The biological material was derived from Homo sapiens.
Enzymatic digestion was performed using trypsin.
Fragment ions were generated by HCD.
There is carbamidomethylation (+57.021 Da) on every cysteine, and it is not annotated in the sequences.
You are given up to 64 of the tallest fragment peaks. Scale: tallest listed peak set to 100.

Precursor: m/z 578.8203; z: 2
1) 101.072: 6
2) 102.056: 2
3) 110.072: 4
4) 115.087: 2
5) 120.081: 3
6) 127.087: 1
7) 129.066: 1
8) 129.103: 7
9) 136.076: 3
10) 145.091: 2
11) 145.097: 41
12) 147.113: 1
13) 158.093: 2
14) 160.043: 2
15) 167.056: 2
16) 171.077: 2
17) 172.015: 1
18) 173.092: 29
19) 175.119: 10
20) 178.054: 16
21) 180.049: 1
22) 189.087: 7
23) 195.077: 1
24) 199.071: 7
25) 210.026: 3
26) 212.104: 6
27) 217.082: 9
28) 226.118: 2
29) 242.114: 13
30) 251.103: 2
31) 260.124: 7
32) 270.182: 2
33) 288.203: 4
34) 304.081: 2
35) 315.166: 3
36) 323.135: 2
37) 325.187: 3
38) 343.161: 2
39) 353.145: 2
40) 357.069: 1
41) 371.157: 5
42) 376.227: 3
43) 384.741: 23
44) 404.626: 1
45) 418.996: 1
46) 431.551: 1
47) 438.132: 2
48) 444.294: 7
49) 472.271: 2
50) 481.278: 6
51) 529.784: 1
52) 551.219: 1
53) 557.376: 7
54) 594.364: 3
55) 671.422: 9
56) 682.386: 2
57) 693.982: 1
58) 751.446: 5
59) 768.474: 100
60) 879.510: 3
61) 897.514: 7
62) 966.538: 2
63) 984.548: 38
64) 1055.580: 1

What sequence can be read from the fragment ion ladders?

The precursor sits at m/z 578.8203 with charge 2+, so the neutral mass is 1155.626 Da.

y series, read from the C-terminus, beginning at water plus a proton (19.018):
y1 175.119: +156.101 = R
y2 288.203: +113.084 = L/I
y ion 444.294: +156.091 = possibly R, or G + V (order not shown)
y ion 557.376: +113.082 = L/I
y ion 671.422: +114.046 = N
y ion 768.474: +97.052 = P
y ion 897.514: +129.040 = E
y ion 984.548: +87.034 = S
y ion 1055.580: +71.032 = A
Whole peptide (MH+) minus the last y ion: 101.05 = T

Take a proton (1.007) as the start and read the b series from the N-terminus:
b2 173.092: +172.085 = possibly A + T (order not shown)
b3 260.124: +87.032 = S

Together the steps give TASEPNL<156.091>LR, with each open stretch written as its mass. Each L may be isoleucine.

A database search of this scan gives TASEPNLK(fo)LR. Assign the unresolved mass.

K(fo) weighs 156.090, for the gap of 156.091.
Peptide mass: 1155.625 Da (calculated).

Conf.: 90%
Peak identities: 102.056 Imm-E | 145.097 a2 | 158.093 y1-NH3 | 173.092 b2 | 175.119 y1 | 189.087 int SE-CO | 199.071 int SE-H2O | 212.104 int PN | 217.082 int SE | 242.114 b3-H2O | 260.124 b3 | 270.182 int LK(fo) | 288.203 y2 | 325.187 int PNL | 371.157 b4-H2O | 376.227 y6-NH3^2+ | 384.741 y6^2+ | 444.294 y3 | 481.278 int PNLK(fo) | 557.376 y4 | 594.364 int PNLK(fo)L | 671.422 y5 | 751.446 y6-NH3 | 768.474 y6 | 879.510 y7-H2O | 897.514 y7 | 966.538 y8-H2O | 984.548 y8 | 1055.580 y9